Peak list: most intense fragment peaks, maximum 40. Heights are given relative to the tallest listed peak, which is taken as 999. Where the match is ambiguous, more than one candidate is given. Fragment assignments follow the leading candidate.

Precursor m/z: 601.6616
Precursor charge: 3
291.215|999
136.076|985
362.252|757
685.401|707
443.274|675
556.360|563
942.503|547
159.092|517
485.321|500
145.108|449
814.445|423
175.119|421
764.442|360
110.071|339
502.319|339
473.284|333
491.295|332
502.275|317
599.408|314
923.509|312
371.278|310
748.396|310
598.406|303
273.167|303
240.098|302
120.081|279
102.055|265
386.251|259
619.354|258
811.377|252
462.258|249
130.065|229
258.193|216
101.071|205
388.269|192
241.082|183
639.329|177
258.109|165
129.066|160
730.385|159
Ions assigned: 291.22 y1 +K(itraq4), 362.25 y2 +A, 491.30 y3 +E, 619.35 y4 +Q, 748.40 y5 +E, 258.19 b1 +(itraq4)-I, 443.27 b3 +GQ, 556.36 b4 +L, 685.40 b5 +E, 814.45 b6 +E, 942.50 b7 +Q, 473.28 y3-H2O, 730.39 y5-H2O, 240.10 int. EQ-H2O, 258.11 int. EQ, 101.07 immonium Q, 102.06 immonium E, 145.11 intact tag
Interpretation: (itraq4)-IGQLEEQLEQEAK(itraq4) - confident
Share of listed intensity explained: 51%
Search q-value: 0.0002
From protein: Myosin-10 (Myh10, Q61879)
Location: 1823-1835
Protein's organism: Mus musculus
Neutral mass: 1801.963 Da

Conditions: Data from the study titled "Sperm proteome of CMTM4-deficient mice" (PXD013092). Biological source: Mus musculus. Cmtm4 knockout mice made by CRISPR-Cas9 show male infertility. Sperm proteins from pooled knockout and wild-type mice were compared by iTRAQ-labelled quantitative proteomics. Conditions of this sample: material: sperm; itraq mix: Cmtm4 knockout and wild type. Peptides were produced with trypsin as the protease. Spectra from Q Exactive.